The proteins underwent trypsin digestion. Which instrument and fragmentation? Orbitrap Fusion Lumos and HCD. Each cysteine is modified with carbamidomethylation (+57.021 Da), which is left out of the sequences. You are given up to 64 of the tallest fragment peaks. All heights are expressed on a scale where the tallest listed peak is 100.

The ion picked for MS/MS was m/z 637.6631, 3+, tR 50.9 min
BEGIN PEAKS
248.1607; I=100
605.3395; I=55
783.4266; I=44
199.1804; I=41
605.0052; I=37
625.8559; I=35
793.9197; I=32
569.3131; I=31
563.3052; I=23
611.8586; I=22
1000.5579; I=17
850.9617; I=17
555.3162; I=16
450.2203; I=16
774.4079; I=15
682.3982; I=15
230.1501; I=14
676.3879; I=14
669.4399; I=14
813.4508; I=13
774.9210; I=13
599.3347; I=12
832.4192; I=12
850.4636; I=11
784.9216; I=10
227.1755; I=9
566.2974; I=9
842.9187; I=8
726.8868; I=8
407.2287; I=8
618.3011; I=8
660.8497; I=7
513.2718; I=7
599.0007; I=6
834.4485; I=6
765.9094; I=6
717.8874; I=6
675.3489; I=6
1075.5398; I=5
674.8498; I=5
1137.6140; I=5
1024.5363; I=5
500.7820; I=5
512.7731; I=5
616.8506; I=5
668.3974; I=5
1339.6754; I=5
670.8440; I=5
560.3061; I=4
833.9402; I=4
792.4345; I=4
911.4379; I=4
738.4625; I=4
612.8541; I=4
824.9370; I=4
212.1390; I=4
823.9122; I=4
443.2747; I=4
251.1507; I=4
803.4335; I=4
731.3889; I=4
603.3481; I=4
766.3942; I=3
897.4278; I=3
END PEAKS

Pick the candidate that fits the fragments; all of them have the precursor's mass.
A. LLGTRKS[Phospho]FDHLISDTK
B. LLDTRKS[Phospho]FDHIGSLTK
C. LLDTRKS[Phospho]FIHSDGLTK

Candidate A: LLGTRKS[Phospho]FDHLISDTK. b and y ions with a match: 14 for A, 4 for B and 4 for C.

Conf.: 0.85
Alternatives: LLGT[Phospho]RKSFDHLISDTK (prob. 0.10)
Matched peaks under the best match: {"199.1804": "a2", "227.1755": "b2", "230.1501": "y2-H2O", "248.1607": "y2", "251.1507": "int. HL", "407.2287": "y7²⁺", "443.2747": "b8-H3PO4²⁺", "450.2203": "y4", "500.7820": "b9-H3PO4²⁺", "563.3052": "y5", "569.3131": "b10-H3PO4²⁺", "605.0052": "parent-H3PO4³⁺", "605.3395": "parent-H3PO4³⁺ isotope", "618.3011": "b10²⁺", "625.8559": "b11-H3PO4²⁺", "669.4399": "b6", "674.8498": "b11²⁺", "675.3489": "b11²⁺ isotope", "676.3879": "y6", "682.3982": "b12-H3PO4²⁺", "731.3889": "b12²⁺", "738.4625": "b7-H3PO4", "765.9094": "b13-H2O²⁺", "766.3942": "b13-NH3²⁺", "783.4266": "b14-H3PO4²⁺", "793.9197": "y14-H3PO4²⁺", "813.4508": "y7", "823.9122": "b14-NH3²⁺", "832.4192": "b14²⁺", "833.9402": "b15-H3PO4²⁺", "834.4485": "b15-H3PO4²⁺ isotope", "842.9187": "y14²⁺", "850.4636": "y15-H3PO4²⁺", "850.9617": "y15-H3PO4²⁺ isotope", "911.4379": "y8-NH3", "1000.5579": "b9-H3PO4", "1075.5398": "y9", "1137.6140": "b10-H3PO4"}